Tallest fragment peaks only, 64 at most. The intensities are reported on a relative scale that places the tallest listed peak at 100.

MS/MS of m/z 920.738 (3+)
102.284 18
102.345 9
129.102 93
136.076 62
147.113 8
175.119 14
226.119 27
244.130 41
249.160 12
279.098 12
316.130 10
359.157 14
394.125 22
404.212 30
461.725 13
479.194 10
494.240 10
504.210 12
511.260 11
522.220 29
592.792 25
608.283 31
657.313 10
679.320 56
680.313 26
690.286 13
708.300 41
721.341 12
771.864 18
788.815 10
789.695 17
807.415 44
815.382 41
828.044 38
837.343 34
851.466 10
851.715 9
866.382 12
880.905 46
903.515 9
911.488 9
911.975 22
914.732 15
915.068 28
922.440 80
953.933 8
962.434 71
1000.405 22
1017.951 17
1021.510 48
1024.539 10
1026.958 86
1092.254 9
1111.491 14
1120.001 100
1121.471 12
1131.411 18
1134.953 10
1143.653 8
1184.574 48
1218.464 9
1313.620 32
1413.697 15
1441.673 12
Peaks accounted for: y(18)²⁺ at 1120.001, y(17)²⁺ at 1026.958, y(8) at 922.440, y(16)²⁺ at 962.434, imm. Y at 136.076, y(6) at 679.320, y(10) at 1184.574, y(9) at 1021.510, y(15)²⁺ at 880.905, y(7) at 807.415, y(14)²⁺ at 815.382, internal-DK at 244.130, b(5) at 708.300, y(20)³⁺ at 828.044, b(6) at 837.343, y(11) at 1313.620, y(5) at 608.283, y(7)²⁺ at 404.212, b(4) at 522.220, p-NH3³⁺ at 915.068, y(10)²⁺ at 592.792, b(3) at 394.125, b(7) at 1000.405, y(13)²⁺ at 771.864, y(19)³⁺ at 789.695, y(17)-H2O²⁺ at 1017.951, p-H2O³⁺ at 914.732, y(18)-NH3²⁺ at 1111.491, y(1) at 175.119, internal-DDK at 359.157, b(5)-H2O at 690.286, y(8)²⁺ at 461.725, y(12) at 1441.673, b(2) at 279.098, y(21)³⁺ at 866.382, y(12)²⁺ at 721.341, b(4)-H2O at 504.210, y(9)²⁺ at 511.260, b(12)²⁺ at 788.815, y(4) at 494.240, internal-WEY at 479.194, y(11)²⁺ at 657.313, internal-WE at 316.130
Ranked matches:
1. YDDKWEYMSTQEYVDKANTMSR (confidence 0.99)
Calculated mass: 2759.1843 Da
Share of listed intensity explained: 79%
Backbone bonds with an ion: 19 of 21
Protein: Long-chain-fatty-acid--CoA ligase (Celly_2547, F0RIM0)
Position in protein: 28-49
Taxon: Cellulophaga lytica
Neutral mass: 2759.192 Da

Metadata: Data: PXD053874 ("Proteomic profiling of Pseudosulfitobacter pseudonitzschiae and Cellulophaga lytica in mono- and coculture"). The study covers Cellulophaga lytica and Pseudosulfitobacter pseudonitzschiae. Enzymatic digestion was performed using trypsin. Instrument: Orbitrap Exploris 480, HCD.